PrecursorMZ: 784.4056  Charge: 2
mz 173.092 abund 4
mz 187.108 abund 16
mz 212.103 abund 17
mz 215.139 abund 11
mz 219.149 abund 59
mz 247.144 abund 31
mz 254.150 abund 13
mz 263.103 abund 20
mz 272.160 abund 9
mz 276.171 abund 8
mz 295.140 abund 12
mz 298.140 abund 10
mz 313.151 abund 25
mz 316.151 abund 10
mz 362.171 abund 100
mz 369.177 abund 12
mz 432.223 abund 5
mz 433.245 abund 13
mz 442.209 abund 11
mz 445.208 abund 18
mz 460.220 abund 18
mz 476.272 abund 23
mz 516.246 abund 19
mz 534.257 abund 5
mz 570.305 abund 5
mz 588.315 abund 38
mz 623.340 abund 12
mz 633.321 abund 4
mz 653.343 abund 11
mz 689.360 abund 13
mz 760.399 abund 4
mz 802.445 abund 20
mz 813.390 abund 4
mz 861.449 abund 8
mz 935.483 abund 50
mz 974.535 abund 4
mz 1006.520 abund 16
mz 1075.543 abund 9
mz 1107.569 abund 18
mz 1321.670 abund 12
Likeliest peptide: VFDVTAPNTFKTLD - confident, 99%
Modified residues: none
Precursor error: +2.3 ppm
Bonds covered: 8 of 13
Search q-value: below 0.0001
From protein: Ras-related protein Rab-7a (Rab7a, P51150)
Residues the ladder does not order: V1-F2, P7-T9, K11-T12, L13-D14
Peak identities: 173.092 is internal TA, 212.103 is internal PN, 215.139 is internal TL, 219.149 is a2, 247.144 is b2, 254.150 is internal VTA-18, 263.103 is internal FD, 272.160 is internal VTA, 276.171 is internal FK, 295.140 is internal PNT-18, 298.140 is internal DVT-18, 313.151 is internal PNT, 316.151 is internal DVT, 362.171 is b3, 460.220 is internal PNTF, 476.272 is y4, 588.315 is internal PNTFK, 623.340 is y5, 633.321 is b6, 689.360 is internal PNTFKT, 935.483 is y8, 1006.520 is y9, 1107.569 is y10, 1321.670 is b12

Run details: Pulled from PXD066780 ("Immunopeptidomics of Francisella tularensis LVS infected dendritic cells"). The experiment did not involve protease digestion of the sample. Instrument: Q Exactive.